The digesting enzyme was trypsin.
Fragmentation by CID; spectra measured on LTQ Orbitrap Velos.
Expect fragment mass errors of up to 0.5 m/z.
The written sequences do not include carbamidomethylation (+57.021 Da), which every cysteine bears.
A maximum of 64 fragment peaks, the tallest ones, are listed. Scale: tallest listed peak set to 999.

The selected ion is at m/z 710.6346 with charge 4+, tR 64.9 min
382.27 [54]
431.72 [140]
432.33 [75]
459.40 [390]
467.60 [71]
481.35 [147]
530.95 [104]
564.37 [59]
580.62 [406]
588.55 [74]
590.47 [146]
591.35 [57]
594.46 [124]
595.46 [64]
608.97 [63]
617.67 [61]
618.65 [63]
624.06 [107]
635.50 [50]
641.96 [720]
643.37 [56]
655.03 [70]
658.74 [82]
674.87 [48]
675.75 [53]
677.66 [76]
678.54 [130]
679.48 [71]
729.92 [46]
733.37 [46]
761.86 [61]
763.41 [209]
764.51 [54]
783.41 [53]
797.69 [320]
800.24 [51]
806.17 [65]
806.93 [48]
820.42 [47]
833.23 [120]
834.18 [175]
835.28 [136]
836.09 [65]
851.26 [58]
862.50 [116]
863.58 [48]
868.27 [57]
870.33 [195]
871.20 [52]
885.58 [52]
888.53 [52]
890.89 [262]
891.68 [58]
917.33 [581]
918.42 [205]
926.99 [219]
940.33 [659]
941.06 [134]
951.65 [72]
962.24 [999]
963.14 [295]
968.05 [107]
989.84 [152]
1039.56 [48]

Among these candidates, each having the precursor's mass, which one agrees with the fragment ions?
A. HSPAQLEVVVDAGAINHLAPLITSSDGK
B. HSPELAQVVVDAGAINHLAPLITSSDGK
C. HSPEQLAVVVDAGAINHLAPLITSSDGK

Candidate B. How many b and y ions does each candidate match? 25 for A, 27 for B and 25 for C.

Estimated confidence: 99%
Peak assignments: [(431.72, "b8++"), (459.40, "y9++"), (481.35, "b9++"), (530.95, "b10++"), (564.37, "b5"), (580.62, "b17+++"), (594.46, "y6"), (595.46, "y6 isotope"), (624.06, "b12++"), (635.50, "b6"), (641.96, "b19+++"), (763.41, "b7"), (764.51, "b7 isotope"), (797.69, "y16++"), (820.42, "y8"), (833.23, "y17++"), (862.50, "b8"), (863.58, "b8 isotope"), (870.33, "b17++"), (890.89, "y18++"), (917.33, "y9"), (918.42, "y9 isotope"), (940.33, "y19++"), (962.24, "b19++"), (989.84, "y20++")]